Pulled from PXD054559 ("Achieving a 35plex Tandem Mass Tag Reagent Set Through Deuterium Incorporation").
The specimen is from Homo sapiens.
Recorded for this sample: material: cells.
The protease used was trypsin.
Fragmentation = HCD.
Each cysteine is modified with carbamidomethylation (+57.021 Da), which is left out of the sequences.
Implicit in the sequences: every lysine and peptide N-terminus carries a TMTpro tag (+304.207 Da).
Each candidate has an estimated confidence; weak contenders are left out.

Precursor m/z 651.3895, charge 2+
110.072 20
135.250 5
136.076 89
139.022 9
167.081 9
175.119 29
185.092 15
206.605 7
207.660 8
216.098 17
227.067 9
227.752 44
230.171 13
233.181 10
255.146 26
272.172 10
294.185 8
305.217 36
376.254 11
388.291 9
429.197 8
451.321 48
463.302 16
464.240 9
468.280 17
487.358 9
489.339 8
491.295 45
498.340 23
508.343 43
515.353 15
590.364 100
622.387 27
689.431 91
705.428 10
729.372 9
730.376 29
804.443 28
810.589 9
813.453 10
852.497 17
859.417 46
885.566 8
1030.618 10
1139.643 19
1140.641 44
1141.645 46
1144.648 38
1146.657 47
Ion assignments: y1 at 175.12; y2-NH3 at 255.15; y2 at 272.17; whole tag at 305.22; b1 at 376.25; b2 at 489.34; y4 at 498.34; b5 at 804.44; y7 at 813.45; b7 at 1030.62
Proposed sequence: AIGEELLPR
Confidence: fairly confident, 90%
Molecular formula: C52[13C]7H101N13[15N]2O17
Calculated mass: 1300.7675 Da
Precursor mass error: -2.4 ppm
Intensity explained: 16%
Bond coverage: 5 of 8
Protein match: Huntingtin-interacting protein 1 (HIP1, O00291)
Protein positions: 762-770
Protein's organism: Homo sapiens
Residues the ladder does not order: G3-E5